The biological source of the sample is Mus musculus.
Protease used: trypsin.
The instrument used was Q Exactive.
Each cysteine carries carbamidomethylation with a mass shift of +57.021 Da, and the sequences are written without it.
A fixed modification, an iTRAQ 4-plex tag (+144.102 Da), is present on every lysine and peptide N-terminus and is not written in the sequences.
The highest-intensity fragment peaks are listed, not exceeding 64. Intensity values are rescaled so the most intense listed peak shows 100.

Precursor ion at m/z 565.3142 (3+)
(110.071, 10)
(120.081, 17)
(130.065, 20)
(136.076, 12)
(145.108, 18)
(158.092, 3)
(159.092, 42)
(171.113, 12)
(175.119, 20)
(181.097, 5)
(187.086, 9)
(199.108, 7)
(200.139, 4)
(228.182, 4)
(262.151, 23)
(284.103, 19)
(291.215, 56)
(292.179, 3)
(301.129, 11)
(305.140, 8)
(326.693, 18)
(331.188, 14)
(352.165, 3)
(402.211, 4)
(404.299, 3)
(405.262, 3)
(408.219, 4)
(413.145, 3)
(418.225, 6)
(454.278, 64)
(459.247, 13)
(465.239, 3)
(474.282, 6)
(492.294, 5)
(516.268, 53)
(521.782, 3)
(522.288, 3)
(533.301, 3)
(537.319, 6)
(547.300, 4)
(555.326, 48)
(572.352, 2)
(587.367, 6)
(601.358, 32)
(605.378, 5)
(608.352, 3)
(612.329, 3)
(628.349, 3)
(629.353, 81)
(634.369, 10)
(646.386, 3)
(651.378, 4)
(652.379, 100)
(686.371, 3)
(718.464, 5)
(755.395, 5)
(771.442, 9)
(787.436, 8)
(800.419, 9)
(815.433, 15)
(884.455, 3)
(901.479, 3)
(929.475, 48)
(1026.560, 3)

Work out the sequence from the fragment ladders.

At charge 3+, a precursor m/z of 565.3142 gives a neutral mass of 1692.921 Da.

Series: y; read from: C-terminus; start: water plus a proton (19.018):
y1 291.215: +272.197 = K(+144.10)
y2 454.278: +163.063 = Y
y3 555.326: +101.048 = T
y4 652.379: +97.053 = P
Final y -> MH+: 1041.55 = unidentified residues

b ladder (N-terminus first), start = proton (1.007):
b1 331.188: +330.181 = W with the terminal +144.10
b2 459.247: +128.059 = Q
b3 516.268: +57.021 = G
b4 629.353: +113.085 = L/I
b5 815.433: +186.080 = W
b6 929.475: +114.042 = N

b 929.475 plus y 652.379 differs from the neutral mass plus two protons by 113.08 = L/I

Calculated mass 1692.923 Da; matched peptide WQGLWNIPTYK. The ladders do not distinguish L from I.

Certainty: 99%
Fragment annotation: 136.076 is imm Y | 145.108 is whole tag | 159.092 is imm W | 171.113 is internal GL | 181.097 is internal PT-H2O | 199.108 is internal PT | 291.215 is y1 | 301.129 is internal WN | 326.693 is y4 2+ | 331.188 is b1 | 454.278 is y2 | 459.247 is b2 | 516.268 is b3 | 533.301 is y7 2+ | 537.319 is y3-H2O | 555.326 is y3 | 601.358 is a4 | 612.329 is b4-NH3 | 629.353 is b4 | 634.369 is y4-H2O | 652.379 is y4 | 787.436 is a5 | 815.433 is b5 | 901.479 is a6 | 929.475 is b6